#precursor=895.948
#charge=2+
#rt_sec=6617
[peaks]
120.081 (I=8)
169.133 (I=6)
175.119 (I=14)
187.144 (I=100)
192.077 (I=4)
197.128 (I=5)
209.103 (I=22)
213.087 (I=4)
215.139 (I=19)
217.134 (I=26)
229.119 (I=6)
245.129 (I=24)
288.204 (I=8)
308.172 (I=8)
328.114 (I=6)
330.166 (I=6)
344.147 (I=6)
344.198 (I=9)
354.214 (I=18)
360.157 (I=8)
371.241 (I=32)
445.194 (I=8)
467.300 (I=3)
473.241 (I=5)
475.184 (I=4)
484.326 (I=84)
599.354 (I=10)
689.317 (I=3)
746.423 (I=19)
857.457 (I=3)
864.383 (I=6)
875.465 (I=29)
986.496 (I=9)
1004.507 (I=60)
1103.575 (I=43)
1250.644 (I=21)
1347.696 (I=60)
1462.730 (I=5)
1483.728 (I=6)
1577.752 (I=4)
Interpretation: AHVPLSEMFGYVGDLR, probability 90%
PTMs: none
Chemical formula: C81H123N21O23S
Bond coverage: 4 of 15
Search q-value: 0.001
Protein: Elongation factor G (fusA, P9WNM7)
Species: Mycobacterium tuberculosis
Measured neutral mass: 1789.881 Da
Stretches of unproven order: A1-H2, P4-D14
Fragment assignments:
m/z 120.081: imm. F
m/z 175.119: y1
m/z 209.103: b2
m/z 288.204: y2
m/z 308.172: b3
m/z 1483.728: y13
Likely co-fragmented peptide: TLDDPFVEEFDLPVR [z=2] - b2 215.139, b3 330.166, y3 371.241, b4 445.194, y4 484.326, y5 599.354, b6 689.317, y6 746.423, y7 875.465, y8 1004.507, y9 1103.575, y10 1250.644, y11 1347.696, y12 1462.730, y13 1577.752

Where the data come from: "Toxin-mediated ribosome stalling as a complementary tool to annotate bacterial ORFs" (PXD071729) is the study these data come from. The sample was prepared from Mycobacterium tuberculosis H37Rv. Proteins were proteolysed with trypsin. The instrument in this experiment was Orbitrap Eclipse.